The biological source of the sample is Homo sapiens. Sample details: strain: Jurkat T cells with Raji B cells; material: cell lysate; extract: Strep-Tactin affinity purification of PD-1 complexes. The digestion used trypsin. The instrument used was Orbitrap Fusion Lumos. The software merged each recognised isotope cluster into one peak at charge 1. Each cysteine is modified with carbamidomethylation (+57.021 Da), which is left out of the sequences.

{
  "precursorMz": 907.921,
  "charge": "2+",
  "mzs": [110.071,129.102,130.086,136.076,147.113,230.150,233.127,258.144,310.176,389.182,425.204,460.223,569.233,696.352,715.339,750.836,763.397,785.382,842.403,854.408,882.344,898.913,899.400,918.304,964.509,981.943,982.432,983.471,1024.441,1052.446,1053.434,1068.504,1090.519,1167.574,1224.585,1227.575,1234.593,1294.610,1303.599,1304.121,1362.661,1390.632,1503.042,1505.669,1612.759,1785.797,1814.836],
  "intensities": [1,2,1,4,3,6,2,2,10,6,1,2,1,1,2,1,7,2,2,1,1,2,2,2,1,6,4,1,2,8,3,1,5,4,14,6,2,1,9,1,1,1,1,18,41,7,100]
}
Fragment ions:
147.113,y1
310.176,y2
425.204,y3
763.397,y7
1167.574,y11
1224.585,y12
1612.759,y15
842.403,y16²⁺
882.344,b8
1052.446,b10
1390.632,b14
1505.669,b15
129.102,y1-H2O
130.086,y1-NH3
898.913,prec-H2O²⁺
899.400,prec-NH3²⁺
1814.836,prec
389.182,internal PYQ
136.076,Imm-Y
Top candidate: MAPYQGPDAVPGALDYK, carrying a sodium ion in place of a proton (+21.982 Da) at an undetermined site, 90%
Source protein: Alpha-actinin-4 (ACTN4, O43707); Residues: 883-899; Protein's organism: Homo sapiens